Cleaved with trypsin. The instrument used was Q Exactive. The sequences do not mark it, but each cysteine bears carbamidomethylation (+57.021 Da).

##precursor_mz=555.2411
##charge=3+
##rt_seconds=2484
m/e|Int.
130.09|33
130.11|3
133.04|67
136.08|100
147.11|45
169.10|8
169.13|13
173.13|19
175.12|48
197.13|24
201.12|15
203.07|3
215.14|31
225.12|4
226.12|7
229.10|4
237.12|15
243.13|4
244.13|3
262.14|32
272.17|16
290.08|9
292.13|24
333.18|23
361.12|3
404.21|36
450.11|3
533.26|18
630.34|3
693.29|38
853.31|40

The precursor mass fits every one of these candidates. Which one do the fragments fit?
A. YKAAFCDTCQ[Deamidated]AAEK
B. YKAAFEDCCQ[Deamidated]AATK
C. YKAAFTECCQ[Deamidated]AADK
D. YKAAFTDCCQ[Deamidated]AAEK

Final answer: C, YKAAFTECCQ[Deamidated]AADK. Count the b and y ions that match: 1 for A, 1 for B, 7 for C and 1 for D.

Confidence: 99%
Peak assignments: immonium Y = 136.08, immonium C(cam) = 133.04, y1 = 147.11, y7 = 853.31, y6 = 693.29, y4 = 404.21, y1-17 = 130.09, y2 = 262.14, y3 = 333.18, y5 = 533.26, internal-EC = 290.08, internal-CQ[Deamidated]A = 361.12, y2-18 = 244.13, internal-ECC = 450.11